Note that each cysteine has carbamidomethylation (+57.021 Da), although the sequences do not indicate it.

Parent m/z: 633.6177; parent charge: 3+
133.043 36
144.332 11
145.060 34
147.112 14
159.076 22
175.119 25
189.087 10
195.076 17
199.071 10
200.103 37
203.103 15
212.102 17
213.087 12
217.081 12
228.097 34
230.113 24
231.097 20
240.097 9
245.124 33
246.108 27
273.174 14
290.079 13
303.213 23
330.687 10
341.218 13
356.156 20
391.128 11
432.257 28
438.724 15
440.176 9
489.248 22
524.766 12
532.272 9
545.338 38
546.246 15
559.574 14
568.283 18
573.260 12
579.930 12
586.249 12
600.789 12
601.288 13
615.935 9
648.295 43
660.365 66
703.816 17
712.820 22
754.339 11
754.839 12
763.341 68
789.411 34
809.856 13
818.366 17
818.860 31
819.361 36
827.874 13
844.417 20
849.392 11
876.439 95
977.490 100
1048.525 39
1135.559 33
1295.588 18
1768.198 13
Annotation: y1 147.11, y2 303.21, y3 432.26, y4 545.34, y4²⁺ 273.17, y5 660.37, y5²⁺ 330.69, y6 789.41, y7 876.44, y7²⁺ 438.72, y8 977.49, y8²⁺ 489.25, y9 1048.53, y9²⁺ 524.77, y10 1135.56, y10²⁺ 568.28, y11 1295.59, y11²⁺ 648.30, y12²⁺ 712.82, y13²⁺ 763.34, b2 145.06, b3 246.11, y12-H2O²⁺ 703.82, y13-H2O²⁺ 754.34, y14-H2O²⁺ 818.37, y14-NH3²⁺ 818.86, b3-H2O 228.10, b4-H2O 356.16, b6-H2O 586.25, int. GT 159.08, int. TS 189.09, int. SE-H2O 199.07, int. TE-CO 203.10, int. TQ-H2O 212.10, int. TE-H2O 213.09, int. SE 217.08, int. TQ 230.11, int. TE 231.10, int. EC 290.08, int. TEC 391.13, C(cam) immonium 133.04, y13-H2O²⁺ iso1 754.84, y14-NH3²⁺ iso1 819.36
Putative peptide: SGTQTECSATSEDIERK (almost certain)
Modified residues: only the fixed ones; Monoisotopic mass: 1897.8323 Da; Mass error: -0.6 ppm; Intensity explained: 78%; Source protein: Si:ch211-244b2.4 (si:ch211-244b2.4, A0A671VPP2); Species: Sparus aurata; Residues the ladder does not order: S1-G2

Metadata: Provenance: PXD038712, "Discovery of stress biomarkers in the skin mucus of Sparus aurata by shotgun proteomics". Material from Sparus aurata was analysed. Sample conditions: material: skin mucus; treatment: hypoxia. Enzymatic digestion was performed using trypsin. The instrument in this experiment was Q Exactive.